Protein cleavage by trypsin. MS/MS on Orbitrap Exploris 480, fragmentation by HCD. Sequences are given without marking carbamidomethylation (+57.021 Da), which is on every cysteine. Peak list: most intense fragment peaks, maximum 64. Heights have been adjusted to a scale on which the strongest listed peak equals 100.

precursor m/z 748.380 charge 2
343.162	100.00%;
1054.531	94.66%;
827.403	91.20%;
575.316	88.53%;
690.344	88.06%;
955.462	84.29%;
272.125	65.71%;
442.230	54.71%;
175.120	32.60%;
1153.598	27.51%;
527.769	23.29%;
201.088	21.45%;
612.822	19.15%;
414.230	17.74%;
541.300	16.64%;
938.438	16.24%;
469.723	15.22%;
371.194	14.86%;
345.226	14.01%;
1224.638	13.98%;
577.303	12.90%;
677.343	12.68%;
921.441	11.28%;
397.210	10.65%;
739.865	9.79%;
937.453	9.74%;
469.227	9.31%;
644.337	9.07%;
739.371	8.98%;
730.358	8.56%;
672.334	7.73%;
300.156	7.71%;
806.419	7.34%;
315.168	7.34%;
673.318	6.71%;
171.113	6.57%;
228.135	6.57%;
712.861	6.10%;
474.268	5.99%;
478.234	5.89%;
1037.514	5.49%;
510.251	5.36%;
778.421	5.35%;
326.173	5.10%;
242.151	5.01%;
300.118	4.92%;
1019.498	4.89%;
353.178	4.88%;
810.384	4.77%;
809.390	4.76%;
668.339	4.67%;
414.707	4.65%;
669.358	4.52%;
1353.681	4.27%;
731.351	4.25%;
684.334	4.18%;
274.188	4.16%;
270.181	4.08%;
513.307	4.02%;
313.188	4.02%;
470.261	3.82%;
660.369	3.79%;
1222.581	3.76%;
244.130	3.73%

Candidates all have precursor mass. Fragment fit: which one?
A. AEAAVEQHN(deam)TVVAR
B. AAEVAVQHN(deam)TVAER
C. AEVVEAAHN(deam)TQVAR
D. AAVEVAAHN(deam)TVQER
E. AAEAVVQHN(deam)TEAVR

E fits best. Totals of matched b and y ions: 14 for A, 21 for B, 5 for C, 10 for D and 26 for E.

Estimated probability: 99%
What each peak is:
175.120 y1
274.188 y2
345.226 y3
474.268 y4
575.316 y5
690.344 y6
827.403 y7
955.462 y8
478.234 y8^2
1054.531 y9
527.769 y9^2
1153.598 y10
577.303 y10^2
1224.638 y11
612.822 y11^2
1353.681 y12
677.343 y12^2
712.861 y13^2
272.125 b3
343.162 b4
442.230 b5
541.300 b6
669.358 b7
806.419 b8
921.441 b9
1222.581 b12
672.334 y6-H2O
673.318 y6-NH3
809.390 y7-H2O
810.384 y7-NH3
937.453 y8-H2O
938.438 y8-NH3
469.227 y8-H2O^2
469.723 y8-NH3^2
668.339 y12-H2O^2
244.130 a3
315.168 a4
513.307 a6
778.421 a8
739.371 parent-H2O^2
739.865 parent-NH3^2
171.113 internal-AV
201.088 internal-AE
228.135 internal-VQ
270.181 internal-AVV
300.156 internal-EAV
371.194 internal-AEAV